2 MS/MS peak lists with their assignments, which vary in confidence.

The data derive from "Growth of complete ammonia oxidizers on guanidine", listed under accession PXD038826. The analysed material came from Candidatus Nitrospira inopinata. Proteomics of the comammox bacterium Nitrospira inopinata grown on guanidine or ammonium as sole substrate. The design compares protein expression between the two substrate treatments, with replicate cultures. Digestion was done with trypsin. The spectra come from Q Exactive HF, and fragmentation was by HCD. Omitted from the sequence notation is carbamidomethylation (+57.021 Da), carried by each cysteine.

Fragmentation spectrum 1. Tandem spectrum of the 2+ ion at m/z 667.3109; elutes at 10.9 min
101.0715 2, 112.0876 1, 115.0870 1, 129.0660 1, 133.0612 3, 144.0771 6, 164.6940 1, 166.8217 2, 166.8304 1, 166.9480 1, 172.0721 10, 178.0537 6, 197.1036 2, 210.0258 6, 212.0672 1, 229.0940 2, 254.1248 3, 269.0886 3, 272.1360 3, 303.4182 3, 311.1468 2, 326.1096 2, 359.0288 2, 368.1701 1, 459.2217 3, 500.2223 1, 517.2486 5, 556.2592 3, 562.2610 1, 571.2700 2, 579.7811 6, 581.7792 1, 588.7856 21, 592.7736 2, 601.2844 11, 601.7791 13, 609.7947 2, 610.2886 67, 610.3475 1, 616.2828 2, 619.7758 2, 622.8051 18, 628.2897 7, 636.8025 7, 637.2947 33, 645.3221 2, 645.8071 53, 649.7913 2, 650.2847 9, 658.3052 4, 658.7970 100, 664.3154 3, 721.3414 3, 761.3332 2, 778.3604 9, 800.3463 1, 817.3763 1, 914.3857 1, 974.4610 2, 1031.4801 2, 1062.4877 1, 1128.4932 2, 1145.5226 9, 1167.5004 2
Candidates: {"(+43.01)-QGGGGRGGFGGGGRN": "moderate, 70%"}
Measured neutral mass: 1332.607 Da
Ions assigned:
  133.0612 y1
  517.2486 y6
  664.3154 y7
  721.3414 y8
  778.3604 y9
  581.7792 y14^2+
  172.0721 b1
  229.0940 b2
  556.2592 b6
  817.3763 b9
  601.2844 b14^2+
  272.1360 y2-17
  500.2223 y6-17
  761.3332 y9-17
  459.2217 y10-17^2+
  974.4610 y11-17
  1031.4801 y12-17
  1145.5226 y14-17
  212.0672 b2-17
  269.0886 b3-17
  326.1096 b4-17
  800.3463 b9-17
  914.3857 b11-17
  592.7736 b14-17^2+
  144.0771 a1
  658.3052 parent-18^2+
  658.7970 parent-17^2+
  101.0715 Q immonium
  112.0876 R-17 immonium

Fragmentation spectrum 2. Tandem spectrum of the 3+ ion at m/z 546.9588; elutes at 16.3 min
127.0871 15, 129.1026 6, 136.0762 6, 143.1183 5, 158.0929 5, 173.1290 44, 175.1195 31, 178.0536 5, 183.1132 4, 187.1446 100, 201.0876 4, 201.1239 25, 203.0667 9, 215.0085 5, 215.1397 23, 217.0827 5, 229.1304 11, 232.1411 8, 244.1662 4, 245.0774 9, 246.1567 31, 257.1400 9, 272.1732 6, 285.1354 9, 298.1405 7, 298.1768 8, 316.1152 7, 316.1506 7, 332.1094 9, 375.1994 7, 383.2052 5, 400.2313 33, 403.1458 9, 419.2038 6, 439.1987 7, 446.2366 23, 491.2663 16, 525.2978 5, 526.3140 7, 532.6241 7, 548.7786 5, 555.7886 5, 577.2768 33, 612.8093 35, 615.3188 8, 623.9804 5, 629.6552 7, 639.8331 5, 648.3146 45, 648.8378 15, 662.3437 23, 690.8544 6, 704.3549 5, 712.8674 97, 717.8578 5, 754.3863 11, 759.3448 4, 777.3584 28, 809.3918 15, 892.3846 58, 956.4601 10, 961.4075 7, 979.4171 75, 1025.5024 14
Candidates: {"TLTVNEARPQEPRQ": "very strong, 99%"}
Modifications: none
Formula: C68H115N23O24
Calculated mass: 1637.8485 Da
Measured neutral mass: 1637.855 Da
Specificity: one end was not made by the enzyme
Order not fixed by the main ion series: T1-L2, N5-E6, A7-R8, P9-E11, P12-Q14
Ions assigned:
  400.2313 y3
  754.3863 y6
  491.2663 y8^2+
  612.8093 y10^2+
  662.3437 y11^2+
  712.8674 y12^2+
  215.1397 b2
  383.2052 y3-17
  704.3549 y12-17^2+
  298.1768 b3-18
  187.1446 a2